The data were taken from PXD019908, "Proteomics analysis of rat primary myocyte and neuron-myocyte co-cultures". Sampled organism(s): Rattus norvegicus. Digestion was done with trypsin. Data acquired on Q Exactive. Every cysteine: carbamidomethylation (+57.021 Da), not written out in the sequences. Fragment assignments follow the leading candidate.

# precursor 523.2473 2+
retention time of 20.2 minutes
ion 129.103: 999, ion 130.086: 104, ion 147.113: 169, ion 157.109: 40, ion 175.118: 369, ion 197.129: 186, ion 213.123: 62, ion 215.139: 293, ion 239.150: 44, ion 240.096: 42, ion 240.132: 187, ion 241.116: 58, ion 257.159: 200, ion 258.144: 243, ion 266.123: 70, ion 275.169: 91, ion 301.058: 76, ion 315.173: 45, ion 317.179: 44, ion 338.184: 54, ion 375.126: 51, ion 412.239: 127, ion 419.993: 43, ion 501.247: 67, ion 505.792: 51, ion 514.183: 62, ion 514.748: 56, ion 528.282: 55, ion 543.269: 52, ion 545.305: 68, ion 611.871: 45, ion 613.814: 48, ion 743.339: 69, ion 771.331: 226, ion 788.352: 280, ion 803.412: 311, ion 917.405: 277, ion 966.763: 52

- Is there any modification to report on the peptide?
  Nope.

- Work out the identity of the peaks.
  147.113: y1 +K
275.169: y2 +Q
543.269: y4 +MH
788.352: y6 +NM
917.405: y7 +E
258.144: b2 +KE
771.331: b6
129.103: y1-H2O
130.086: y1-NH3
257.159: y2-H2O
240.132: b2-H2O
241.116: b2-NH3

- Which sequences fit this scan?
  KENMMHQK - very strong, 99%